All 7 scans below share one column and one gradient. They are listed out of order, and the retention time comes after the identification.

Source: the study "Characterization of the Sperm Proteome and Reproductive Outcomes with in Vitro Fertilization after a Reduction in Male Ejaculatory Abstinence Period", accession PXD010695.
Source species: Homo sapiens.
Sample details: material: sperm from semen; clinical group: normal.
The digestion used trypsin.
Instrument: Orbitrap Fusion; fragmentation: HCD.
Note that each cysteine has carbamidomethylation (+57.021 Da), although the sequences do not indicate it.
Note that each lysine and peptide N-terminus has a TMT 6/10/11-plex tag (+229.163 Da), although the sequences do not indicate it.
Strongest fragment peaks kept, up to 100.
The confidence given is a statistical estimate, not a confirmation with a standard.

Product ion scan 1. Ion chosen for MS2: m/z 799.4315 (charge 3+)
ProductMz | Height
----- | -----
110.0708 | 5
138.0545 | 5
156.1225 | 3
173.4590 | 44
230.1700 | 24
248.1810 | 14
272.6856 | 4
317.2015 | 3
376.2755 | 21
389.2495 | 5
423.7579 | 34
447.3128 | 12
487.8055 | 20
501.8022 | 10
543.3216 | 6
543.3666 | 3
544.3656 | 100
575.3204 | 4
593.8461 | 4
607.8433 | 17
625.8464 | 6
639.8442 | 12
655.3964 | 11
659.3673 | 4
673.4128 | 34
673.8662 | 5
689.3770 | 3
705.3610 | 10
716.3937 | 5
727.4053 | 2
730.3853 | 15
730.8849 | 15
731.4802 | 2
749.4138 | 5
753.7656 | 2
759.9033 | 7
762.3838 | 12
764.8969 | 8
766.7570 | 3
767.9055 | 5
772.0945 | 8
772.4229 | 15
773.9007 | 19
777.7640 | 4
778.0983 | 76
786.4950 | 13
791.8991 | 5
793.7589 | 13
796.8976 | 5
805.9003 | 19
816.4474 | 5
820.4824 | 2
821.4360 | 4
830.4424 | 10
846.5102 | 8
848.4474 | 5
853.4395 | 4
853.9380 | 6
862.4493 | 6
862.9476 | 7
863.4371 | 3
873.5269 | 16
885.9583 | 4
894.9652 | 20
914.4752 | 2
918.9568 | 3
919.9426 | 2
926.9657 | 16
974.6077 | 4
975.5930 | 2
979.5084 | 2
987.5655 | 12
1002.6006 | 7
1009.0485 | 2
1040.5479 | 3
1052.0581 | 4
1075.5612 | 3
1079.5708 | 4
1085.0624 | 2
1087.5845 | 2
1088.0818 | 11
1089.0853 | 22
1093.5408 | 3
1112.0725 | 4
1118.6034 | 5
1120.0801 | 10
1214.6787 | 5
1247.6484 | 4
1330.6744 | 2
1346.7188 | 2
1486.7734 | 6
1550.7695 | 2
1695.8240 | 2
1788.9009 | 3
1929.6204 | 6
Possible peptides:
1) SGKDGVM[+15.9949]EMNSIEPAK (firm)
Peaks accounted for: tag ion (230.17); y3(2+) (272.69); b1 (317.20); y1 (376.28); b4(2+) (423.76); y2 (447.31); b6(2+) (501.80); y3 (544.37); b7(2+) (575.32); b8(2+) (639.84); y4-18 (655.40); y4 (673.41); b9(2+) (705.36); b3 (731.48); b10(2+) (762.38); prec-64(3+) (778.10); y5 (786.50); prec-17(3+) (793.76); b11-18(2+) (796.90); b11(2+) (805.90); b4 (846.51); b12-18(2+) (853.44); b12-17(2+) (853.94); b12(2+) (862.45); b12(2+) M+1 (862.95); y6 (873.53); b13(2+) (926.97); a6 (974.61); y7 (987.57); b6 (1002.60); y15(2+) (1040.55); y8 (1118.60); b8-64 (1214.68); y9 (1247.65); y12-64 (1486.77); y12 (1550.77)
Retention time: 19.7 min

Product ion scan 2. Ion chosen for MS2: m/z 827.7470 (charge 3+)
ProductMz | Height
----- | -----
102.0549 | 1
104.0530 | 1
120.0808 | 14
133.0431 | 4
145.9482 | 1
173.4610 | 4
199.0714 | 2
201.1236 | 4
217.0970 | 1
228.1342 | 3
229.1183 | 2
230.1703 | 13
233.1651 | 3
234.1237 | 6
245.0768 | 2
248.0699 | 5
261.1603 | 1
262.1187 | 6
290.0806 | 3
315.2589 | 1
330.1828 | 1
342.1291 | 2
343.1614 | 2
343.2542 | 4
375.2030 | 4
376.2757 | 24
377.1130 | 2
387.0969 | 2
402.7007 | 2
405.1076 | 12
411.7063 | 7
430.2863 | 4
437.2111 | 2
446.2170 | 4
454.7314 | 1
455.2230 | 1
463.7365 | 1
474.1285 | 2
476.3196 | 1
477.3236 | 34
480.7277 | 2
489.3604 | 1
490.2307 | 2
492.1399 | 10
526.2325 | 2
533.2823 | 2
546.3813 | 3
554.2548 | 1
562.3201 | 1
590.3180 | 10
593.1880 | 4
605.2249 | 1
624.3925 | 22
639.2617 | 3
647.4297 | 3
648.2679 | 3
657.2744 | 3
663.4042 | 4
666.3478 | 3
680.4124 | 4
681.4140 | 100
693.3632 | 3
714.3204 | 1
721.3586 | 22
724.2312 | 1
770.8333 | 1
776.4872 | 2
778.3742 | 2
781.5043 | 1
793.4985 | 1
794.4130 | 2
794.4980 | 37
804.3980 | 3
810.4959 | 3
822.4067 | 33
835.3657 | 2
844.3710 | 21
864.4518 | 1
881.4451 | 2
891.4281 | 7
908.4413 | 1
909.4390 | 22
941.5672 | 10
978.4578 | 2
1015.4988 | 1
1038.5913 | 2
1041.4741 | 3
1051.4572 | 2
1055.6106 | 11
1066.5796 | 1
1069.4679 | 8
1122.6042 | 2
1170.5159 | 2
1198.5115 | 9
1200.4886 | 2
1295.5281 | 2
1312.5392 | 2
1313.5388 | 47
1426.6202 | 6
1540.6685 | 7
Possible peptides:
1) LSCMTSCEDINFLGFTK (firm)
Peaks accounted for: immonium E (102.05); immonium M (104.05); immonium F (120.08); immonium C(cam) (133.04); int(DI-28) (201.12); int(IN) (228.13); int(DI) (229.12); tag ion (230.17); int(FL-28) (233.17); int(NF-28) (234.12); int(ED) (245.08); int(SC) (248.07); int(FL) (261.16); int(NF) (262.12); int(CE) (290.08); a1 (315.26); int(DIN) (343.16); b1 (343.25); int(INF) (375.20); y1 (376.28); int(SCE) (377.11); int(CED-18) (387.10); int(CED) (405.11); b2 (430.29); y2 (477.32); int(DINF) (490.23); int(SCED) (492.14); a3 (562.32); b3 (590.32); y3 (624.39); y4-18 (663.40); y4 (681.41); a4 (693.36); b4 (721.36); y5-18 (776.49); a5 (794.41); y5 (794.50); b5-18 (804.40); b5 (822.41); a6 (881.45); b6-18 (891.43); b6 (909.44); y6 (941.57); y7-17 (1038.59); a7 (1041.47); b7-18 (1051.46); y7 (1055.61); b7 (1069.47); a8 (1170.52); b8 (1198.51); b9-18 (1295.53); b9 (1313.54); b10 (1426.62); b11 (1540.67)
Retention time: 33.8 min

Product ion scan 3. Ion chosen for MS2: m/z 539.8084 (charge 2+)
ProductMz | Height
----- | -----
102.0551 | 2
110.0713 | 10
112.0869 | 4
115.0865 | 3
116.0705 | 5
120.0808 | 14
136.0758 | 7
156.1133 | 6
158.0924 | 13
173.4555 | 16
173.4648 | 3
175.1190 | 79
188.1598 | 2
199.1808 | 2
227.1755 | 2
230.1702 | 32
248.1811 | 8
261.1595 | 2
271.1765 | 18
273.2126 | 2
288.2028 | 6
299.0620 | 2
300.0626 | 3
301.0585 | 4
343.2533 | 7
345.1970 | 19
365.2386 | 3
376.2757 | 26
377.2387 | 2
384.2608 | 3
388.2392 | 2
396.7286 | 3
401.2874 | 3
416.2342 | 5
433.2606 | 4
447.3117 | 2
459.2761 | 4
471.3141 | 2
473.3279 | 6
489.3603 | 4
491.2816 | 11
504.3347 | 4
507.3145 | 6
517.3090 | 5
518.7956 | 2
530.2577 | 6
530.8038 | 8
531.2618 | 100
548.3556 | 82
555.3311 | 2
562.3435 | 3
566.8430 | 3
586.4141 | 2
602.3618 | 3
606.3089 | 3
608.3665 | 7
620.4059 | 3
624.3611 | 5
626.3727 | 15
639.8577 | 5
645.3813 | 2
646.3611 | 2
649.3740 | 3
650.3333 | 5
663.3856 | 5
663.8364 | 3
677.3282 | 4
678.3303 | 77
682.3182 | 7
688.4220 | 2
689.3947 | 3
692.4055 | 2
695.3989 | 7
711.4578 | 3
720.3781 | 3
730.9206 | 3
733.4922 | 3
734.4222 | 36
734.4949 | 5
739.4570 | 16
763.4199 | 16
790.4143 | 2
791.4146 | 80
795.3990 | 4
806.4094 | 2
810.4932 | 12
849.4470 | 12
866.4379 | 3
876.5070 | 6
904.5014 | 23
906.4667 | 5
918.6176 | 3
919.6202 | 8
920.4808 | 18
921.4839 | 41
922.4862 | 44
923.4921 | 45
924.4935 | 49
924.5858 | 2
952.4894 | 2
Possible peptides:
1) DADFLLR (firm)
Peaks accounted for: immonium R-17 (112.09); immonium F (120.08); y1-17 (158.09); y1 (175.12); int(LL-28) (199.18); int(LL) (227.18); tag ion (230.17); int(FL) (261.16); y2-17 (271.18); y2 (288.20); b1 (345.20); y3-17 (384.26); a2 (388.24); y3 (401.29); b2 (416.23); prec-18(2+) (530.80); b3 (531.26); y4 (548.36); y5-17 (646.36); a4 (650.33); y5 (663.39); b4 (678.33); y6 (734.42); a5 (763.42); b5 (791.41); a6 (876.51); b6 (904.50)
Retention time: 25.9 min

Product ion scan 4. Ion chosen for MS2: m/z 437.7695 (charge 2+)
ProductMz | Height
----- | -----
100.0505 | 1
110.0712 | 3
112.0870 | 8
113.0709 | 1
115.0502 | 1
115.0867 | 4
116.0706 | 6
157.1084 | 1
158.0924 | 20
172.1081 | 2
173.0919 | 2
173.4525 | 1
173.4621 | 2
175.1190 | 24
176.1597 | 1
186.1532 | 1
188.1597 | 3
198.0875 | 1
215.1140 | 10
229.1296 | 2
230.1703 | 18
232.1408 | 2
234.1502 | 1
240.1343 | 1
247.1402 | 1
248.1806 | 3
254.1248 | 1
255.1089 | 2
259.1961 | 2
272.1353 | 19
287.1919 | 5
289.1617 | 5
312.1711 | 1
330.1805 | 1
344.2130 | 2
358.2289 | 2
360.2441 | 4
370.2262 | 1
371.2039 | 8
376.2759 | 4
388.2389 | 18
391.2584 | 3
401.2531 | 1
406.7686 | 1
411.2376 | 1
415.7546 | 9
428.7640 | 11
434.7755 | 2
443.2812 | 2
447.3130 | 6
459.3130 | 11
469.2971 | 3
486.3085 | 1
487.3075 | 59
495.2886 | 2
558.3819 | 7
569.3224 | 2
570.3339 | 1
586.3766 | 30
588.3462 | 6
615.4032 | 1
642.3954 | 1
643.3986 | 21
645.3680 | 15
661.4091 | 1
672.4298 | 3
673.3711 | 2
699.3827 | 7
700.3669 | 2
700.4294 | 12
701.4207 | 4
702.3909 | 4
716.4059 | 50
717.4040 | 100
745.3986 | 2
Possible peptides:
1) GTVVGGR (firm)
Peaks accounted for: immonium R-17 (112.09); int(GG) (115.05); y1-18 (157.11); y1-17 (158.09); y1 (175.12); y2-17 (215.11); tag ion (230.17); y2 (232.14); a1 (259.20); y3-17 (272.14); b1 (287.19); y3 (289.16); a2 (360.24); b2-18 (370.23); y4-17 (371.20); b2 (388.24); prec-18(2+) (428.76); a3 (459.31); b3-18 (469.30); b3 (487.31); a4 (558.38); y6-18 (570.33); b4 (586.38); y6 (588.35); a5 (615.40); b5 (643.40)
Retention time: 10.5 min

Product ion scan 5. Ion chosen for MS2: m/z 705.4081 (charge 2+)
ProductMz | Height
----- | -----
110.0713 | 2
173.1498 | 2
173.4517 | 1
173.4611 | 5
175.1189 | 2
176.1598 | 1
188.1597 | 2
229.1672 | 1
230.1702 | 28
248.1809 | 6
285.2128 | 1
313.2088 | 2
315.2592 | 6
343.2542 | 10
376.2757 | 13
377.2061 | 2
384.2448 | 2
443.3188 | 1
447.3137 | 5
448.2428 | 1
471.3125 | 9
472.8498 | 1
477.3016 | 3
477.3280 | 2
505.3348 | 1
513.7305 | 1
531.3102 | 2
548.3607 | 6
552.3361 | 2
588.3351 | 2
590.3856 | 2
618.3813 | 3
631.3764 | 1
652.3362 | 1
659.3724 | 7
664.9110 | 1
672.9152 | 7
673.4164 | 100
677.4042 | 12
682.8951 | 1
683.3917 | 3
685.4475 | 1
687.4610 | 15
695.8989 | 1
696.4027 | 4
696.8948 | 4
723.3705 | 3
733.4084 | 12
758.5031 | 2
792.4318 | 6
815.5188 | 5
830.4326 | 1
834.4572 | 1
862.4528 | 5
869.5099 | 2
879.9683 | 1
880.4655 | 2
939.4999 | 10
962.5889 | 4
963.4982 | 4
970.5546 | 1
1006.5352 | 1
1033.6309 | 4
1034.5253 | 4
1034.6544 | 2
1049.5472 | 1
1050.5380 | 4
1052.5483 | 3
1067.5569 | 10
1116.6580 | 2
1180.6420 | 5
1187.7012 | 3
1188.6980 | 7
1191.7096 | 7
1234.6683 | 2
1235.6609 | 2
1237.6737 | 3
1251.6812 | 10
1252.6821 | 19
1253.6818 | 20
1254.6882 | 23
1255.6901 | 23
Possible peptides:
1) LQFDETAK (firm)
Peaks accounted for: tag ion (230.17); a1 (315.26); b1 (343.25); y1 (376.28); a2 (443.32); y2 (447.31); b2 (471.31); y3 (548.36); a3 (590.39); b3 (618.38); y4 (677.40); prec-18(2+) (696.40); prec-17(2+) (696.89); b4 (733.41); y5 (792.43); a5 (834.46); b5 (862.45); y6 (939.50); b6 (963.50); y7-18 (1049.55); y7-17 (1050.54); y7 (1067.56)
Retention time: 22.8 min

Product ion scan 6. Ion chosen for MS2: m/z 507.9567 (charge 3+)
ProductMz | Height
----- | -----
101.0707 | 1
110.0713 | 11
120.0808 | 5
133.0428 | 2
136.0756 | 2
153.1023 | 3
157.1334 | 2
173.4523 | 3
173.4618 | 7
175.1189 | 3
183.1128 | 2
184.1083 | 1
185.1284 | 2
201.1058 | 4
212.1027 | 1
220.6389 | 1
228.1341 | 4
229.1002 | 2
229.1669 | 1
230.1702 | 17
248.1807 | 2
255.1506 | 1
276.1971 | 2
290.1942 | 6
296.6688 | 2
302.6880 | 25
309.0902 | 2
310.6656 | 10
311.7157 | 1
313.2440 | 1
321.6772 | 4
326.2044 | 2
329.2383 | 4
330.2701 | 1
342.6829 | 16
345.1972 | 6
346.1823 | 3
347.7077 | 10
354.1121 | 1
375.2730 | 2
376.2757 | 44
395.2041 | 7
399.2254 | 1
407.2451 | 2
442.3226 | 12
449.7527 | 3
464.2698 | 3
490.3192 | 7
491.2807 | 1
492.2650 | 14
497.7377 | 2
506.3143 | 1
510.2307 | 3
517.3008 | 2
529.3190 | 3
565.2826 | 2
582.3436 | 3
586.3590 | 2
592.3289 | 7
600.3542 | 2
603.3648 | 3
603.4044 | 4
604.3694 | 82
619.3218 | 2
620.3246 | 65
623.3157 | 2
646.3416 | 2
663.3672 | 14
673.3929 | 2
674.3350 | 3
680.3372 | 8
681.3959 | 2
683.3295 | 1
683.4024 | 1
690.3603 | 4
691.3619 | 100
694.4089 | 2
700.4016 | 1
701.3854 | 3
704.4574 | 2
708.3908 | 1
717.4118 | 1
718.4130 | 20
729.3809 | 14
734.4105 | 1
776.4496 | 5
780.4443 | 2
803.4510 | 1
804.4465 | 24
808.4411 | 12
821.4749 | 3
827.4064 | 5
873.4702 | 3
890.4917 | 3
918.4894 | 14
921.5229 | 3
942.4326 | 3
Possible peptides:
1) DFQALNPMK (firm)
Peaks accounted for: immonium Q (101.07); immonium F (120.08); int(AL-28) (157.13); int(NP-28) (184.11); int(AL) (185.13); int(PM-28) (201.11); int(NP) (212.10); int(LN) (228.13); int(PM) (229.10); tag ion (230.17); y3(2+) (302.69); b1 (345.20); y1 (376.28); a2 (464.27); b2 (492.27); y3-18 (586.36); a3 (592.33); y3 (604.37); b3 (620.32); a4 (663.37); b4-17 (674.34); b4 (691.36); y4-18 (700.40); y4-17 (701.39); y4 (718.41); a5 (776.45); b5 (804.45); a6 (890.49); b6 (918.49)
Retention time: 26.4 min

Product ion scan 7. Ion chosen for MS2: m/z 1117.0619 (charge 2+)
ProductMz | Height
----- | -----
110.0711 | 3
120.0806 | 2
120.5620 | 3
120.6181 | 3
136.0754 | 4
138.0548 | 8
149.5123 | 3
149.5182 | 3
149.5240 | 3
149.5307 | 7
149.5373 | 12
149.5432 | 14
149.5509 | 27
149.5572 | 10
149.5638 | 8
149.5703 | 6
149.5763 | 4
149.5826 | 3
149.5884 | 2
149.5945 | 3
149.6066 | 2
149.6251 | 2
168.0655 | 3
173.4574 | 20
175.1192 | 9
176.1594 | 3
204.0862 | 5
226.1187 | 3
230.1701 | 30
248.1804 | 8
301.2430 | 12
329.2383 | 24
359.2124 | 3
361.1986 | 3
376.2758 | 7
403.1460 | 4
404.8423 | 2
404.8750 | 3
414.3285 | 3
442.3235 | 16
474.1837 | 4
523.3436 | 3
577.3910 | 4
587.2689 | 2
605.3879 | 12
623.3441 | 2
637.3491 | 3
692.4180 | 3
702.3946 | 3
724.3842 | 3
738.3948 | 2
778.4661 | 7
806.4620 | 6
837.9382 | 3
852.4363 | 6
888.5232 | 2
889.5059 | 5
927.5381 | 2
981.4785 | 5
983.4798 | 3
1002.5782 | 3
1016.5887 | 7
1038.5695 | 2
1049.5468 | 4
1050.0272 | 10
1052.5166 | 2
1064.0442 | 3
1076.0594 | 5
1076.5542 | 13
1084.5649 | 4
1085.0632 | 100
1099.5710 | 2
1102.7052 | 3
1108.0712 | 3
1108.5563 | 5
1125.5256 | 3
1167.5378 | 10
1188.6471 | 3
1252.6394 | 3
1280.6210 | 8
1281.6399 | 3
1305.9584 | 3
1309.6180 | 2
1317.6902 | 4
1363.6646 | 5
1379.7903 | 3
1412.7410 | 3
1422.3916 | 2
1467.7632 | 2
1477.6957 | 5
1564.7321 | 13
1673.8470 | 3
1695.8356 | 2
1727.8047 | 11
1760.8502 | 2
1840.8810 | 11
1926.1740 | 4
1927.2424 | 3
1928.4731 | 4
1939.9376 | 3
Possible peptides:
1) VLYSNM[+15.9949]LGEENTYLWR (firm)
Peaks accounted for: immonium Y (136.08); y1 (175.12); tag ion (230.17); a1 (301.24); b1 (329.24); y2 (361.20); a2 (414.33); b2 (442.32); int(EENT) (474.18); a3 (577.39); b3 (605.39); y4 (637.35); b4 (692.42); y5 (738.39); a5 (778.47); b5 (806.46); y6 (852.44); y7 (981.48); b7-64 (1002.58); b7-17 (1049.55); prec-64(2+) (1085.06); prec-17(2+) (1108.56); y9 (1167.54); b9-64 (1188.65); b9 (1252.64); y10 (1280.62); b10-64 (1317.69); b10-18 (1363.66); y13-64 (1564.73); b13-64 (1695.84); y14-64 (1727.80); y15-64 (1840.88)
Retention time: 31.1 min